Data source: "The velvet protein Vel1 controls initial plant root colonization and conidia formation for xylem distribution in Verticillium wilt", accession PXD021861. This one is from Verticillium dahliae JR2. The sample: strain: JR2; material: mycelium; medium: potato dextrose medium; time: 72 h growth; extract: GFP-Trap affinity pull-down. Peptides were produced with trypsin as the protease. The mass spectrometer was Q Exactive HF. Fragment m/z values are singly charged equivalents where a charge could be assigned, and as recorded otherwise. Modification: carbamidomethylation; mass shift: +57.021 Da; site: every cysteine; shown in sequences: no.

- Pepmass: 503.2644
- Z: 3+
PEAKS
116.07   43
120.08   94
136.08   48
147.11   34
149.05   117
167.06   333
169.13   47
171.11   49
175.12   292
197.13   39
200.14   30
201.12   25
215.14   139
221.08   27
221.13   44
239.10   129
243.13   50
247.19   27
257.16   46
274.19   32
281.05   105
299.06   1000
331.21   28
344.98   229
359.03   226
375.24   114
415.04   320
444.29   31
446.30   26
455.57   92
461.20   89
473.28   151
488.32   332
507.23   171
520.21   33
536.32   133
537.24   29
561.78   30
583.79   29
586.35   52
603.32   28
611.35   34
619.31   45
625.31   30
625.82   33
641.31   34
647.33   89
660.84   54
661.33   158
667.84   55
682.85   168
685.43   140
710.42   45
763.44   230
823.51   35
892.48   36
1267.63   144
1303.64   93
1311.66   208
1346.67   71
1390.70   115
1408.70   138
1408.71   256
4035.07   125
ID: VPTANVSVVDLTVR plus a potassium ion in place of a proton (+37.956 Da), site not determined (confidence 0.90)
From protein: Glyceraldehyde-3-phosphate dehydrogenase (BJF96_g223, A0A2J8EG89)
Residues: 235-248
Protein's organism: Verticillium dahliae
Ion assignments: 169.13 a2; 175.12 y1; 197.13 b2; 257.16 y2-NH3; 274.19 y2; 375.24 y3; 488.32 y4; 561.78 y10-NH3^2; 641.31 y5; 647.33 y12-H2O^2; 1311.66 y12; 1390.70 y13-H2O; 1408.71 y13